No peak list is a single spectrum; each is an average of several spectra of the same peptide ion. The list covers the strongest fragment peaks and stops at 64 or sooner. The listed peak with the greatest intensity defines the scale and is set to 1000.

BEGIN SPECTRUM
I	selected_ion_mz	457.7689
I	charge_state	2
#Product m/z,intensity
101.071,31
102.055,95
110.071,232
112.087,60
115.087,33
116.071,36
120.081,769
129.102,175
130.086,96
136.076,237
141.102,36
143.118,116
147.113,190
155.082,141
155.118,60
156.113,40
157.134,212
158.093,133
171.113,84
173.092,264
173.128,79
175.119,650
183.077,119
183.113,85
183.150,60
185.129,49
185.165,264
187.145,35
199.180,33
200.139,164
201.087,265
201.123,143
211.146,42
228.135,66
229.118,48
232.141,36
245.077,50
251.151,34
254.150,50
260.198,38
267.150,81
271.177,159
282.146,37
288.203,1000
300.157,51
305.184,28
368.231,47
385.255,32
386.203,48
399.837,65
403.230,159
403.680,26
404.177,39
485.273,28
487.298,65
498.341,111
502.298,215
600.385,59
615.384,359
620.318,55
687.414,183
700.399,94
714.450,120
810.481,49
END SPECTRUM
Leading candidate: EAVLVDIR
Confidence in the match: 99%
Elemental formula: C40H71N11O13
Theoretical neutral mass: 913.5233 Da
Intensity explained: 49%
Protein match: Thiosulfate sulfurtransferase GlpE (glpE, P0A6V5)
Location: 20-27
Ion assignments: 175.12 is y1 | 288.20 is y2 | 403.23 is y3 | 502.30 is y4 | 615.38 is y5 | 714.45 is y6 | 201.09 is b2 | 300.16 is b3 | 158.09 is y1-NH3 | 271.18 is y2-NH3 | 386.20 is y3-NH3 | 485.27 is y4-NH3 | 183.08 is b2-H2O | 282.15 is b3-H2O | 102.06 is a1 | 173.09 is a2 | 143.12 is int. AV-CO | 171.11 is int. AV | 201.12 is int. DI-CO | 229.12 is int. DI | 112.09 is imm R-NH3

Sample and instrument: Sample organism: Escherichia coli. The fragmentation method was HCD.